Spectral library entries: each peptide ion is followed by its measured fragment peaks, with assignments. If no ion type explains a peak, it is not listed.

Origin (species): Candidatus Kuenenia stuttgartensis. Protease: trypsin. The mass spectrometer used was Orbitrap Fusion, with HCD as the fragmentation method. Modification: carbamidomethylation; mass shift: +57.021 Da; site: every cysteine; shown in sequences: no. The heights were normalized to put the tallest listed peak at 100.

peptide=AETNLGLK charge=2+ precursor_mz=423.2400
129.103	14.50 [y1-H2O]
130.087	10.25 [y1-NH3]
147.114	23.16 [y1]
173.093	93.80 [a2]
200.141	3.00 [internal-NL-CO]
201.088	35.94 [b2]
216.099	17.49 [internal-TN]
228.136	5.95 [internal-NL]
242.187	2.31 [y2-H2O]
260.198	11.85 [y2]
285.157	6.07 [internal-NLG]
317.220	44.82 [y3]
329.184	5.45 [internal-TNL]
386.206	17.81 [internal-TNLG]
414.237	1.99 [precursor-H2O^2]
430.305	27.71 [y4]
527.322	7.05 [y5-NH3]
544.349	18.26 [y5]
627.386	4.53 [y6-H2O]
628.367	2.76 [y6-NH3]
645.397	100.00 [y6]
756.430	16.59 [y7-H2O]
774.440	17.43 [y7]
Confidence: 99%

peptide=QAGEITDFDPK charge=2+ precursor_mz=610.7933
120.082	2.46 [imm F]
129.103	7.78 [y1-H2O]
130.087	1.31 [y1-NH3]
147.114	7.32 [y1]
172.109	11.13 [a2]
182.093	5.94 [b2-H2O]
183.078	6.62 [b2-NH3]
187.072	29.05 [internal-GE]
197.130	1.30 [internal-IT-H2O]
200.104	8.01 [b2]
215.140	2.94 [internal-IT]
217.083	2.18 [internal-TD]
226.156	11.74 [y2-H2O]
239.115	1.40 [b3-H2O]
240.099	1.72 [b3-NH3]
244.167	100.00 [y2]
257.126	1.28 [b3]
258.110	2.38 [internal-AGE]
300.157	3.18 [internal-GEI]
359.195	4.18 [y3]
368.158	7.60 [b4-H2O]
369.142	15.17 [b4-NH3]
378.132	1.21 [internal-DFD]
386.169	3.48 [b4]
401.205	1.45 [internal-GEIT]
479.180	5.63 [internal-TDFD]
481.243	4.09 [b5-H2O]
482.227	2.32 [b5-NH3]
506.264	10.17 [y4]
582.292	1.21 [b6-H2O]
583.275	2.84 [b6-NH3]
601.792	10.46 [precursor-H2O^2]
621.291	8.95 [y5]
697.319	10.37 [b7-H2O]
722.340	33.13 [y6]
835.425	18.79 [y7]
844.389	2.17 [b8-H2O]
959.416	40.75 [b9-H2O]
964.467	1.89 [y8]
1021.489	17.14 [y9]
1092.527	4.24 [y10]
Confidence: 99%

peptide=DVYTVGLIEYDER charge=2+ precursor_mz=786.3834
136.076	34.79 [imm Y]
175.120	7.30 [y1]
187.109	18.54 [a2]
215.104	17.09 [b2]
247.109	13.54 [internal-YT-H2O]
265.120	5.47 [internal-YT]
304.163	28.44 [y2]
378.168	7.68 [b3]
461.205	29.44 [b4-H2O]
479.216	7.18 [b4]
560.274	7.26 [b5-H2O]
582.255	8.07 [y4]
711.298	20.68 [y5]
824.382	31.57 [y6]
937.467	13.21 [y7]
994.488	100.00 [y8]
1093.557	26.95 [y9]
1194.605	24.00 [y10]
1357.669	9.11 [y11]
Confidence: 99%

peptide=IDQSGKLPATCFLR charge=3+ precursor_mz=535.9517
120.082	3.63 [imm F]
175.120	5.94 [y1]
186.125	8.19 [internal-GK]
201.125	12.67 [a2]
216.099	2.22 [internal-QS]
229.120	10.54 [b2]
244.094	7.29 [internal-DQ]
273.157	7.41 [internal-SGK]
288.205	2.27 [y2]
299.210	2.47 [internal-GKL]
331.127	2.10 [internal-DQS]
357.179	2.38 [b3]
386.242	10.88 [internal-SGKL]
423.720	3.44 [y7-H2O^2]
432.726	7.61 [y7^2]
435.274	5.95 [y3]
497.275	9.52 [b10-H2O^2]
595.306	11.32 [y4]
611.319	4.75 [b6-H2O]
625.343	3.69 [y11^2]
629.329	9.96 [b6]
680.368	8.07 [y12-H2O^2]
680.865	9.30 [y12-NH3^2]
689.373	3.82 [y12^2]
696.354	16.76 [y5]
737.882	2.85 [y13-H2O^2]
742.413	3.05 [b7]
746.887	14.26 [y13^2]
767.392	10.82 [y6]
846.435	5.96 [y7-H2O]
864.445	100.00 [y7]
977.530	22.18 [y8]
1162.647	4.71 [y10]
1249.680	3.80 [y11]
Confidence: 99%